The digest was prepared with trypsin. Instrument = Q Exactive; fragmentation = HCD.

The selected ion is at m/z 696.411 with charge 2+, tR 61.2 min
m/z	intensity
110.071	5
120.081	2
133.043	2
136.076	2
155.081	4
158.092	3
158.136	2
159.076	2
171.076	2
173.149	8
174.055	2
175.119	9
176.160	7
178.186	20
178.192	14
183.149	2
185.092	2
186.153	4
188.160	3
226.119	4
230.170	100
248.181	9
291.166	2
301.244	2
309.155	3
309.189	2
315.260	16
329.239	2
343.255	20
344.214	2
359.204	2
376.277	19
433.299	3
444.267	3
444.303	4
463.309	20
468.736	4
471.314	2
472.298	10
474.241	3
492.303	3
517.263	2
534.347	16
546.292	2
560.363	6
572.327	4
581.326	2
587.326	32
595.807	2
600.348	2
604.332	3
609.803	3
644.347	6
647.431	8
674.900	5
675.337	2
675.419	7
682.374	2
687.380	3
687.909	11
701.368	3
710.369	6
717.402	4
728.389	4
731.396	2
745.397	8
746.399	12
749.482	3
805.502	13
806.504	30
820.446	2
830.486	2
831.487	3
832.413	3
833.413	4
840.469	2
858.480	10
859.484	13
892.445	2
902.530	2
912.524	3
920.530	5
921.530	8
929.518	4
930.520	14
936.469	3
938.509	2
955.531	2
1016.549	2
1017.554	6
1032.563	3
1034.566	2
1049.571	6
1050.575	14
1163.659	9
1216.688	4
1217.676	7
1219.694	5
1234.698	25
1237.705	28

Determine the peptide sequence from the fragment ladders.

A precursor at m/z 696.411 with charge 2+ means a neutral mass of 1390.807 Da.

For the y series, read from the C-terminus and start from water plus a proton (19.018):
y1 376.277: +357.259 = K(+229.16)
y2 463.309: +87.032 = S
y3 534.347: +71.038 = A
y4 647.431: +113.084 = L/I
y6 805.502: +158.071 = maybe A + S, or G + T; order not shown
y7 920.530: +115.028 = D
y8 1049.571: +129.041 = E
Last y -> MH+ (whole peptide): 342.24 = L/I with the terminal +229.16

b ions in order from the N-terminus, measured from a proton (1.007):
b1 343.255: +342.248 = L/I with the terminal +229.16
b2 472.298: +129.043 = E
b3 587.326: +115.028 = D
b4 644.347: +57.021 = G
b5 745.397: +101.050 = T
b6 858.480: +113.083 = L/I
b7 929.518: +71.038 = A
b8 1016.549: +87.031 = S
Step from the final b ion to the whole peptide (MH+ - H2O): 357.26 = K(+229.16)

The matched peptide reads (+229.16)-IEDGTLASK(+229.16) and has a calculated mass of 1390.807 Da. The masses do not tell L from I, so that choice is not read from the ladders.

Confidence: firm
Fragment assignments:
230.170 tag ion
315.260 a1
343.255 b1
376.277 y1
444.303 a2
463.309 y2
472.298 b2
534.347 y3
587.326 b3
644.347 b4
647.431 y4
717.402 a5
745.397 b5
805.502 y6
830.486 a6
840.469 b6-H2O
858.480 b6
920.530 y7
929.518 b7
1016.549 b8
1049.571 y8